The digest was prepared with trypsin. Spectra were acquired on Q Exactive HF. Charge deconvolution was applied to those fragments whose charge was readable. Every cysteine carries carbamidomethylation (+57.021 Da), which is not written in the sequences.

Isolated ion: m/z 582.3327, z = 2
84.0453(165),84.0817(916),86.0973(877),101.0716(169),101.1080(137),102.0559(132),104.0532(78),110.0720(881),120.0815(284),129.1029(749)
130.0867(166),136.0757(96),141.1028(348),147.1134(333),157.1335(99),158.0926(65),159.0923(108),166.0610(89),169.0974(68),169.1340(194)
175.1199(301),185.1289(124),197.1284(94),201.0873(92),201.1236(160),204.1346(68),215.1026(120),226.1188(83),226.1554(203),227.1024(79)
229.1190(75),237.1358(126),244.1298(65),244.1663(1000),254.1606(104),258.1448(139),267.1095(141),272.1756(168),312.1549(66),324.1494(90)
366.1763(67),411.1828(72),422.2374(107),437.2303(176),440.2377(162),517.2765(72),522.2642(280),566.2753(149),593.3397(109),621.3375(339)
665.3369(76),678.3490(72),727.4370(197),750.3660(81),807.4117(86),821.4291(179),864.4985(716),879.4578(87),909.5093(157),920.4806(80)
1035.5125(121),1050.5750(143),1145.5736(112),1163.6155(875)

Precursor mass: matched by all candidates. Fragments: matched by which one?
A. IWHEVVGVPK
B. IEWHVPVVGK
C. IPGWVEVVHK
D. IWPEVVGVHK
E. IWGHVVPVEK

Candidate A.

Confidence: almost certain, 99%
Peak labels: Imm-E-H2O = 84.0453 | Imm-K-NH3 = 84.0817 | Imm-L/I = 86.0973 | Imm-K = 101.1080 | Imm-E = 102.0559 | Imm-H = 110.0720 | y1-H2O = 129.1029 | y1-NH3 = 130.0867 | y1 = 147.1134 | Imm-W = 159.0923 | y2-H2O = 226.1554 | y2 = 244.1663 | a2 = 272.1756 | internal-HEV = 366.1763 | b3 = 437.2303 | y9-NH3++ = 517.2765 | b4 = 566.2753 | b5 = 665.3369 | y7 = 727.4370 | b7 = 821.4291 | y8 = 864.4985 | y9 = 1050.5750